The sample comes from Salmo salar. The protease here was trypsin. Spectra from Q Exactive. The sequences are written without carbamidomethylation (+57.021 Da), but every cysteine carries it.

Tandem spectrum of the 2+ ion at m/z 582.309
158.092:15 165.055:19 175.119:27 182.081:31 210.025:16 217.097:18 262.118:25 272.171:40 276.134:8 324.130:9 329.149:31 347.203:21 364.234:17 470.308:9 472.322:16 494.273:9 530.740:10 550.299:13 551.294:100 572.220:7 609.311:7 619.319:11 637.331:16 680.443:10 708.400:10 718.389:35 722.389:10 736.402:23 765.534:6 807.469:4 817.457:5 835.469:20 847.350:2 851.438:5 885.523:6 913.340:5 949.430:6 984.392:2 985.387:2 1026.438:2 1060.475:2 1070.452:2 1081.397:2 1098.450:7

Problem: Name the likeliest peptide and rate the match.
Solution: ILHGESVVFY
Est. probability: 99%

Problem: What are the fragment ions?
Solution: 718.389 -> b7-18 | 182.081 -> y1 | 329.149 -> y2 | 736.402 -> b7 | 835.469 -> b8 | 364.234 -> b3 | 637.331 -> b6 | 550.299 -> b5 | 619.319 -> b6-18 | 708.400 -> a7 | 324.130 -> internal HGE | 817.457 -> b8-18 | 807.469 -> a8

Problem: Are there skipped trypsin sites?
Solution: Zero missed sites.

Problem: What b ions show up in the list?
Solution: b3, b5, b6, b7 and b8.

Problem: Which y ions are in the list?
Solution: y1 and y2.

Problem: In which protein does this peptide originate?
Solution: Beta-2-glycoprotein 1 (LOC106564884, A0A1S3L7A3), residues 292 to 301.